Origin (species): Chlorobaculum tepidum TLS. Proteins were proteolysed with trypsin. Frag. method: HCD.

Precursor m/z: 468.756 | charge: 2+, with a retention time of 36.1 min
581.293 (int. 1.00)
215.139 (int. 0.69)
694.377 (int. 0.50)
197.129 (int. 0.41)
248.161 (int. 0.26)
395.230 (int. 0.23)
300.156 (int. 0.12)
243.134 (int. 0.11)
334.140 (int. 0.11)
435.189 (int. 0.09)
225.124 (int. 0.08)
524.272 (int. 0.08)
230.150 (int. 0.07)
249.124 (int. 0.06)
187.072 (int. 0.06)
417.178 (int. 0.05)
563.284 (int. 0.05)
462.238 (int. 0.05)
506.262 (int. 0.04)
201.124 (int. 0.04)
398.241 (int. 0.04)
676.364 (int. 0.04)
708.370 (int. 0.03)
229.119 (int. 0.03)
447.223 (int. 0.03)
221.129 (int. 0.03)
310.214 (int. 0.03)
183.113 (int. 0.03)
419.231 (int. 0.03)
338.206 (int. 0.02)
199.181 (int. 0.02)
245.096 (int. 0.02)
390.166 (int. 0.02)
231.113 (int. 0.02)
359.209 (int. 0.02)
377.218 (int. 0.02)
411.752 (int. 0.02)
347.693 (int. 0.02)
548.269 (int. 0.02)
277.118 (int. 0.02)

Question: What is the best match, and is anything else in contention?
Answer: EIIGEFTK, probability 99%

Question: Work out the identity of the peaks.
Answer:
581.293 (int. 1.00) y5
215.139 (int. 0.69) a2
694.377 (int. 0.50) y6
197.129 (int. 0.41) unassigned
248.161 (int. 0.26) y2
395.230 (int. 0.23) y3
300.156 (int. 0.12) internal IGE
243.134 (int. 0.11) b2
334.140 (int. 0.11) internal GEF
435.189 (int. 0.09) internal GEFT
225.124 (int. 0.08) b2-H2O
524.272 (int. 0.08) y4
230.150 (int. 0.07) y2-H2O
249.124 (int. 0.06) internal FT
187.072 (int. 0.06) internal GE
417.178 (int. 0.05) unassigned
563.284 (int. 0.05) y5-H2O
462.238 (int. 0.05) unassigned
506.262 (int. 0.04) y4-H2O
201.124 (int. 0.04) unassigned
398.241 (int. 0.04) unassigned
676.364 (int. 0.04) y6-H2O
708.370 (int. 0.03) unassigned
229.119 (int. 0.03) unassigned
447.223 (int. 0.03) internal IGEF
221.129 (int. 0.03) internal FT-CO
310.214 (int. 0.03) unassigned
183.113 (int. 0.03) unassigned
419.231 (int. 0.03) unassigned
338.206 (int. 0.02) b3-H2O
199.181 (int. 0.02) unassigned
245.096 (int. 0.02) unassigned
390.166 (int. 0.02) unassigned
231.113 (int. 0.02) internal FT-H2O
359.209 (int. 0.02) unassigned
377.218 (int. 0.02) y3-H2O
411.752 (int. 0.02) unassigned
347.693 (int. 0.02) y6++
548.269 (int. 0.02) unassigned
277.118 (int. 0.02) internal EF